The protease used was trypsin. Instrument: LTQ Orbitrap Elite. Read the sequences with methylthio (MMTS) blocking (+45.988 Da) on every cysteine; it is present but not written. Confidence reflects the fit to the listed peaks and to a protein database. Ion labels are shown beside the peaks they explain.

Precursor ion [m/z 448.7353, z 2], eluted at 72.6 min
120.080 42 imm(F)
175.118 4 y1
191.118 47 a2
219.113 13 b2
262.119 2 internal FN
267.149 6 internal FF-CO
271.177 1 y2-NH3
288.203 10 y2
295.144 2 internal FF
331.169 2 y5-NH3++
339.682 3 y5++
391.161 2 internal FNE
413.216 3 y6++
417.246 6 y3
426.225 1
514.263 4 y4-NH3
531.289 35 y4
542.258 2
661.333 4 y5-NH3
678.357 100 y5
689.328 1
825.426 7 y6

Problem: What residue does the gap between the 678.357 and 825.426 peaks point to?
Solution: Gap: 147.069 | Match: phenylalanine (F) | Residue mass: 147.068

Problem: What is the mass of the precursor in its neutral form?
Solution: Using (m/z − 1.00728) × 2, the mass is 895.456 Da.

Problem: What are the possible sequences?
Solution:
1. AFFNELR	almost certain, 99%

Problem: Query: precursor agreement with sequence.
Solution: The computed m/z is 448.7349; the error is therefore +0.9 ppm.

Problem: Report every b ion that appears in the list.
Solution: b2.